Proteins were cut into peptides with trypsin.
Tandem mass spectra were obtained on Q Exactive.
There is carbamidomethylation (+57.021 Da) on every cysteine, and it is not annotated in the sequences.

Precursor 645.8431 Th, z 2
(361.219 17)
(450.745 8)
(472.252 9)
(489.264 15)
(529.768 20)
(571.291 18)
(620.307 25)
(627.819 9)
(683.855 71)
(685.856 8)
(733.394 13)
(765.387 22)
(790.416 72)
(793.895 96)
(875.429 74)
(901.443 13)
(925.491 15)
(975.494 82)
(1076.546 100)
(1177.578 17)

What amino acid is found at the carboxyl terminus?
Lysine, symbol K.

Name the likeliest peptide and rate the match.
  LTTGQGLMQVDK | 99%

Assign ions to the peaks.
y10 = 1076.546; y9 = 975.494; y7 = 790.416; y5 = 620.307; y10-H2O++ = 529.768; y11 = 1177.578; y4 = 489.264; y6 = 733.394; y8-NH3 = 901.443

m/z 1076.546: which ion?
The ion y10 gives the peak at m/z 1076.546; it corresponds to the last 10 residues (TGQGLMQVDK), charge 1+.

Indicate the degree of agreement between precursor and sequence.
Theoretical m/z = 645.8397, thus error = +5.2 ppm.